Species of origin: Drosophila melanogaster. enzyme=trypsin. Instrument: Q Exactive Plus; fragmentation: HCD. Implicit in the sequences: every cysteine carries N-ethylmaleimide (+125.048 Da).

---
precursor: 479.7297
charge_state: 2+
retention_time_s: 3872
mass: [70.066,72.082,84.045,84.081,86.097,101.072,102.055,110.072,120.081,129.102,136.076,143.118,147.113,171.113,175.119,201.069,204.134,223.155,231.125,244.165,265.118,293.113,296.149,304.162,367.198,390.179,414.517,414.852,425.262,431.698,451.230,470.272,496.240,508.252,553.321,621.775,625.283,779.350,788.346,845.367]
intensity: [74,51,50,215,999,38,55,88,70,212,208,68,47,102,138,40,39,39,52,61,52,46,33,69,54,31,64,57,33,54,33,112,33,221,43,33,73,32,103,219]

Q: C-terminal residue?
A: It is lysine (K).

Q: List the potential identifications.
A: LGYEEYGK (very strong, 99%)

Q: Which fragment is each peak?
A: {"84.045": "immonium E-H2O", "84.081": "immonium K-NH3", "86.097": "immonium L/I", "102.055": "immonium E", "129.102": "y1-H2O", "136.076": "immonium Y", "143.118": "a2", "147.113": "y1", "171.113": "b2", "204.134": "y2", "265.118": "int. YE-CO", "293.113": "int. YE", "367.198": "y3", "496.240": "y4", "625.283": "y5", "788.346": "y6", "845.367": "y7"}

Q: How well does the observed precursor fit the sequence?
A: Using the theoretical m/z of 479.7295, one obtains an error of +0.5 ppm.

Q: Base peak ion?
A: The ion observed at m/z 86.097 is immonium L/I. It represents the immonium ion of leucine or isoleucine.

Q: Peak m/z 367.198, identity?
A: m/z 367.198 is y3: the last 3 residues (YGK), charge 1+.

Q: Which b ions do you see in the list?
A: b2.